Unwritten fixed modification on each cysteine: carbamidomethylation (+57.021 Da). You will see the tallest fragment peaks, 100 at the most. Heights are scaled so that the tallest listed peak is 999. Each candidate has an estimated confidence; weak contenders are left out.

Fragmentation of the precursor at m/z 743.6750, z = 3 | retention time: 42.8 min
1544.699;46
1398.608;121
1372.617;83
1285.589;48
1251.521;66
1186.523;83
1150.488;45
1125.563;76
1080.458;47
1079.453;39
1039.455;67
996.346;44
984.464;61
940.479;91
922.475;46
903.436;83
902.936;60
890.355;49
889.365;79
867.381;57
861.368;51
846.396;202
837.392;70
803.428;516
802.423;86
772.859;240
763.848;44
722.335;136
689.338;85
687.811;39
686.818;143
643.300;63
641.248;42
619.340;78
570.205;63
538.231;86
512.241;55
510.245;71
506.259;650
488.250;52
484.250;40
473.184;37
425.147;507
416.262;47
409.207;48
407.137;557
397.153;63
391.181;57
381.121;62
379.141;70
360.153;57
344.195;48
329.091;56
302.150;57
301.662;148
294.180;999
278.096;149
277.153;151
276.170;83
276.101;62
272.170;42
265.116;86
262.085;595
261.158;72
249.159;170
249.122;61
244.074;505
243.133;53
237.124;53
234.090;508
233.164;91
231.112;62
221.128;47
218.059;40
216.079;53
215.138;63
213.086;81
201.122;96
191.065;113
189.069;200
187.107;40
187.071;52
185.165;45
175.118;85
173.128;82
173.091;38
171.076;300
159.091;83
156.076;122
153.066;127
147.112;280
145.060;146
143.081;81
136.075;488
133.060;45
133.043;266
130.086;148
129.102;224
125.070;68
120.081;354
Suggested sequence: CTYLFTASCGQHPSLPDFK [almost certain, 99%]
Elemental formula: C99H145N25O30S2
Monoisotopic mass: 2228.0031 Da
Mass error: +0.0 ppm
Protein: Mucin-2 (Fcgbpl1, E9PVG8)
Residues: 470-488
Cleavage: one end was not made by the enzyme
Residues whose order the peaks leave open: C1-T2, G10-Q11, P13-S14
Assigned peaks:
m/z 147.112: y1+
m/z 294.180: y2+
m/z 409.207: y3+
m/z 506.259: y4+
m/z 619.340: y5+
m/z 803.428: y7+
m/z 940.479: y8+
m/z 1125.563: y10+
m/z 1285.589: y11+
m/z 643.300: y11++
m/z 1372.617: y12+
m/z 686.818: y12++
m/z 722.335: y13++
m/z 1544.699: y14+
m/z 772.859: y14++
m/z 846.396: y15++
m/z 902.936: y16++
m/z 984.464: y17++
m/z 262.085: b2+
m/z 425.147: b3+
m/z 538.231: b4+
m/z 129.102: y1-H2O+
m/z 130.086: y1-NH3+
m/z 276.170: y2-H2O+
m/z 277.153: y2-NH3+
m/z 488.250: y4-H2O+
m/z 301.662: y5-NH3++
m/z 922.475: y8-H2O+
m/z 763.848: y14-H2O++
m/z 837.392: y15-H2O++
m/z 244.074: b2-H2O+
m/z 407.137: b3-H2O+
m/z 133.043: a1+
m/z 234.090: a2+
m/z 397.153: a3+
m/z 173.091: internal-TA
m/z 173.128: internal-SL-CO
m/z 201.122: internal-SL
m/z 213.086: internal-PD
m/z 218.059: internal-CG
m/z 221.128: internal-FT-CO
m/z 231.112: internal-FT-H2O
m/z 233.164: internal-LF-CO
m/z 237.124: internal-TY-CO
m/z 249.122: internal-FT
m/z 261.158: internal-LF
m/z 265.116: internal-TY
m/z 360.153: internal-PDF
m/z 120.081: immonium F
m/z 136.075: immonium Y
m/z 903.436: y16++ isotope

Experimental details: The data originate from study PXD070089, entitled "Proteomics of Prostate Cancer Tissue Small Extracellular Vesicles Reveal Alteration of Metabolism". Sampled organism(s): Mus musculus. Protease for the digest: trypsin. Spectra were recorded on Q Exactive HF using HCD fragmentation.